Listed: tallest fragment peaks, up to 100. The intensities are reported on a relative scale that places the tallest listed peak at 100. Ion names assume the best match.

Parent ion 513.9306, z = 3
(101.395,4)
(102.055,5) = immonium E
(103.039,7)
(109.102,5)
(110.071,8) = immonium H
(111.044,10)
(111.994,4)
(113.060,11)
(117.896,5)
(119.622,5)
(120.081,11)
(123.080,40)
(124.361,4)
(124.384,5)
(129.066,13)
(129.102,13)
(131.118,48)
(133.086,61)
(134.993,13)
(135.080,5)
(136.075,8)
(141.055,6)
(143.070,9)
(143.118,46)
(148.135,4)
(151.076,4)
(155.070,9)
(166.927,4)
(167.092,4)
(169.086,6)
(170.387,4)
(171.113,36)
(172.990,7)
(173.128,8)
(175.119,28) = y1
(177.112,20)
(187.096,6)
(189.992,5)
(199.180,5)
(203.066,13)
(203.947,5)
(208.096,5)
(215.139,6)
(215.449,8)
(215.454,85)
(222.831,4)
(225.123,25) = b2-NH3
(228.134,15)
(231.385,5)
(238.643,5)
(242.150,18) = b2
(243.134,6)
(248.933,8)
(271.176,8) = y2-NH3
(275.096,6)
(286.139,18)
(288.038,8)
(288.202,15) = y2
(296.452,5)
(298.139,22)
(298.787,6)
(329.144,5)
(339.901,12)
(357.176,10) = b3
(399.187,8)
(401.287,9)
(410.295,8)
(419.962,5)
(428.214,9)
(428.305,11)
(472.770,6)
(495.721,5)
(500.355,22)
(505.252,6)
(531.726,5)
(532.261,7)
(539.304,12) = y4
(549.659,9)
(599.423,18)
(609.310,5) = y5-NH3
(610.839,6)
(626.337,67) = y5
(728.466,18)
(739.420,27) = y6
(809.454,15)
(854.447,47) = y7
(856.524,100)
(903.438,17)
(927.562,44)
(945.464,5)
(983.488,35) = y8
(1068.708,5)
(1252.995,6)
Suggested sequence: LQDSLEDISNHIR
Confidence in the match: 0.99
Other candidates: none
Modified residues: none; Molecular formula: C64H106N20O24; Monoisotopic mass: 1538.7689 Da; Mass error: +0.7 ppm; Intensity explained: 23%; Cleavages seen: 9 of 12; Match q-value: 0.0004; Protein match: Putative thylakoid lumen peptidyl-prolyl cis-trans isomerase sll0408 (sll0408, Q55118)

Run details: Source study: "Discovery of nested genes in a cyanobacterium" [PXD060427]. Material from Synechocystis sp. PCC 6803 was analysed. Conditions of this sample: strain: PCC 6803 wild type; material: cells; genotype: wild type carrying rhamnose-inducible FLAG-tagged protein plasmid; medium: CD medium, high-density cultivation; time: 24 h after rhamnose induction; extract: anti-FLAG co-immunoprecipitation eluate. Proteins were digested with trypsin. Acquired on Q Exactive HF. These are deconvoluted peaks, so an ion of higher charge, the precursor included, can appear at its 1+ m/z.